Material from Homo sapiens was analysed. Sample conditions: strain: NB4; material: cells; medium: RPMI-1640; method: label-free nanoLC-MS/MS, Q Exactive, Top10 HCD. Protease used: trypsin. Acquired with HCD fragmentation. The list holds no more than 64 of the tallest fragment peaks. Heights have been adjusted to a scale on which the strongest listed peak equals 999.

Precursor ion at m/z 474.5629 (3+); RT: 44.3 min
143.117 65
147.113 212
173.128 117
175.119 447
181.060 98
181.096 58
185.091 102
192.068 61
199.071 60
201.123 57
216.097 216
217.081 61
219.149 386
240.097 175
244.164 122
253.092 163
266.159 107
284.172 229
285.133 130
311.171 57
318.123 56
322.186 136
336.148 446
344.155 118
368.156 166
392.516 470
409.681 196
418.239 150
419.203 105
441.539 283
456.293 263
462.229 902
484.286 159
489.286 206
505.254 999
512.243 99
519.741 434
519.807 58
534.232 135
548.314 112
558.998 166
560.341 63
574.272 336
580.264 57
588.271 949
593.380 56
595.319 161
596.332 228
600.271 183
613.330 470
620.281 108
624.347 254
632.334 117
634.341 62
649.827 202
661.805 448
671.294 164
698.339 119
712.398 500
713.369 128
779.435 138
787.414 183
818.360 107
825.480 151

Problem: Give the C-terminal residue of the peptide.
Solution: Arginine, i.e. R.

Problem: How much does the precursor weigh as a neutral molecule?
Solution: 1420.667 Da, from (m/z − 1.00728) × 3.

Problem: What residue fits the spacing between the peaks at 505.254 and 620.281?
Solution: Gap: 115.027 | Match: asparagine (N) with deamidation | Residue mass: 115.027

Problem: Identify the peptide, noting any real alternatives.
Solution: VFHDFRN[Deamidated]GLC[Carbamidomethyl]R, 0.99

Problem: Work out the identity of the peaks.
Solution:
175.119: y1
219.149: a2
318.123: y2-NH3
392.516: y9^3+
419.203: internal DFR
441.539: y10^3+
462.229: y7^2+
505.254: y4
519.741: y8^2+
534.232: internal DFRN[Deamidated]
588.271: y9^2+
620.281: y5
661.805: y10^2+